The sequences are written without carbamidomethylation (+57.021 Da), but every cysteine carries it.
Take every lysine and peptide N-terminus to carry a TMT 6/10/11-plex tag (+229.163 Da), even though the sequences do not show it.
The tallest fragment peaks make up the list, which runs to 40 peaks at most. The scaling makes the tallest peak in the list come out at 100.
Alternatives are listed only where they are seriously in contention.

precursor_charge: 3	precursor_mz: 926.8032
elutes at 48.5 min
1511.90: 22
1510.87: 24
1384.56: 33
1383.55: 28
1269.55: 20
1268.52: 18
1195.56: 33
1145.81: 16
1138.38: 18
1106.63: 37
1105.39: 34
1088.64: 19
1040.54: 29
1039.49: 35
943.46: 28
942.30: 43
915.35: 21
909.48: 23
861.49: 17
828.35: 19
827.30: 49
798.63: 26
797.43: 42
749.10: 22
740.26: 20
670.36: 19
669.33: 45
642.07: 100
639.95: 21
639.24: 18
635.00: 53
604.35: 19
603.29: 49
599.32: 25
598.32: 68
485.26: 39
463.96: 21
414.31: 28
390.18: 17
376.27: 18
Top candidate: IAAIAQELNELDYYDSHNVNTR
Posterior probability: 99%
Modified residues: only the fixed ones
Chemical formula: C118[13C]4H189N32[15N]O41
Error: +2.0 ppm
Bonds covered: 15 of 21
Protein: Alpha-actinin-4 (ACTN4, O43707)
Neutral mass: 2777.388 Da
Peak assignments: [(390.18, "y3"), (414.31, "b2 or y7++"), (485.26, "b3"), (598.32, "b4"), (599.32, "b4 13C"), (603.29, "y5"), (604.35, "y5 13C"), (635.00, "y10++"), (669.33, "b5"), (670.36, "b5 13C"), (740.26, "y6"), (749.10, "y12++"), (797.43, "b6"), (827.30, "y7"), (828.35, "y7 13C"), (861.49, "y14-H2O++"), (909.48, "b7-NH3"), (942.30, "y8"), (943.46, "y8 13C"), (1039.49, "b8"), (1040.54, "b8 13C"), (1088.64, "b17++"), (1105.39, "y9"), (1145.81, "b18++"), (1195.56, "b19++"), (1268.52, "y10"), (1383.55, "y11"), (1510.87, "b12"), (1511.90, "b12 13C")]

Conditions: Material from Homo sapiens was analysed. Conditions of this sample: material: cells (streptavidin-enriched proximity-labeled proteins); genotype: doxycycline-inducible AT1R-APEX overexpression; extract: biotin-streptavidin enrichment; method: TMT multiplexed labeling, Orbitrap. The proteins underwent trypsin digestion. Fragmentation used: CID. Expect fragment mass errors of up to 0.5 m/z.